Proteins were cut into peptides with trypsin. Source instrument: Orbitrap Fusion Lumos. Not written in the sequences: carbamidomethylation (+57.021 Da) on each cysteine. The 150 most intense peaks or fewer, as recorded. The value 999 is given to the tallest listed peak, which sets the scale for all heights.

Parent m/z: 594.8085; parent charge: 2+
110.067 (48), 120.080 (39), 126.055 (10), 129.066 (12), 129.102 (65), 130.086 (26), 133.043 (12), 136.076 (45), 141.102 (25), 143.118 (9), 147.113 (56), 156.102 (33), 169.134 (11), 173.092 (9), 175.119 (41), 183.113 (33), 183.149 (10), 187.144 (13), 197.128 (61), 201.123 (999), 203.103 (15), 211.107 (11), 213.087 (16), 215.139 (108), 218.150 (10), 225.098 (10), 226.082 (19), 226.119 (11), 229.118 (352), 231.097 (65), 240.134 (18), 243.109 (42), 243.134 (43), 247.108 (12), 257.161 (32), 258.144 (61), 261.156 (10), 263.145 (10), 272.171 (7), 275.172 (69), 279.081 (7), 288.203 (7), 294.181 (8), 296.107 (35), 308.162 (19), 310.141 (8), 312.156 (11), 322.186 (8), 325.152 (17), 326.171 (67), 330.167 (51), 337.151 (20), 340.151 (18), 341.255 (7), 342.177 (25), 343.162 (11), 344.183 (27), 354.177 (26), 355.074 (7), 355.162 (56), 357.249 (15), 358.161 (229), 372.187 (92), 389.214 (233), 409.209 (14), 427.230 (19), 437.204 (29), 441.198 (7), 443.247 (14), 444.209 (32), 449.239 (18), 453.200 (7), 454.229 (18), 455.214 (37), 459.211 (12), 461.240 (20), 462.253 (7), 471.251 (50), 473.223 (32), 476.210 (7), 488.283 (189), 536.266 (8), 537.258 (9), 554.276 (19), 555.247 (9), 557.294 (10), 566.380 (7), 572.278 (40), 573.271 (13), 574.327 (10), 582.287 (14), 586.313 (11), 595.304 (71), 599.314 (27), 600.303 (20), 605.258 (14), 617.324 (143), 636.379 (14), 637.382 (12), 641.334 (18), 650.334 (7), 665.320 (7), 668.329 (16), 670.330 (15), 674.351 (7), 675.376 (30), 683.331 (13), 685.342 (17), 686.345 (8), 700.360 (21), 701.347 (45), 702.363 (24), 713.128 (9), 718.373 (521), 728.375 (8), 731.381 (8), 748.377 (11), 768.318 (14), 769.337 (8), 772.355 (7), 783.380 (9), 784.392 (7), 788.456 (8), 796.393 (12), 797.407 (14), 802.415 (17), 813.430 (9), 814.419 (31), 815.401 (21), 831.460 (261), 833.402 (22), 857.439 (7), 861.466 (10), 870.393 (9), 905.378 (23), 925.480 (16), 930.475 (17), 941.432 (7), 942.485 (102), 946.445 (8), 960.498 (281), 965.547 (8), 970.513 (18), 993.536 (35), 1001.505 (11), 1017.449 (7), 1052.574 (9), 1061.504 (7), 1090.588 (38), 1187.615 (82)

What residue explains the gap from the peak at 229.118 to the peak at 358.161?
They sit 129.043 apart, and that matches glutamate (E) (residue mass 129.043).

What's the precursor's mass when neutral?
The neutral mass is 1187.602 Da, from (m/z − 1.00728) × 2.

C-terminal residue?
It is lysine (K).

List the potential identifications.
DIEITEVNQK - 99%

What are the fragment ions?
mz,ion
129.102,y1-H2O
130.086,y1-NH3
147.113,y1
187.144,internal IT-CO
197.128,internal IT-H2O
201.123,a2
203.103,internal TE-CO
211.107,b2-H2O
213.087,internal TE-H2O
215.139,internal IT
229.118,b2
231.097,internal TE
243.109,internal NQ
243.134,internal IE
257.161,y2-H2O
258.144,y2-NH3
275.172,y2
325.152,internal EVN-H2O
326.171,internal EIT-H2O
330.167,a3
340.151,b3-H2O
342.177,internal VNQ
343.162,internal EVN
344.183,internal EIT
358.161,b3
372.187,y3-NH3
389.214,y3
443.247,internal ITEV
444.209,internal TEVN
473.223,internal EITE
488.283,y4
554.276,b5-H2O
599.314,y5-H2O
600.303,y5-NH3
617.324,y5
683.331,b6-H2O
700.360,y6-H2O
718.373,y6
831.460,y7
942.485,y8-H2O
960.498,y8
Probably co-isolated: HSQFIGYPIK, charge 2, m/z 595.32; its peaks: b2 225.098, y3 357.249, b6 670.330, y8 965.547, y9 1052.574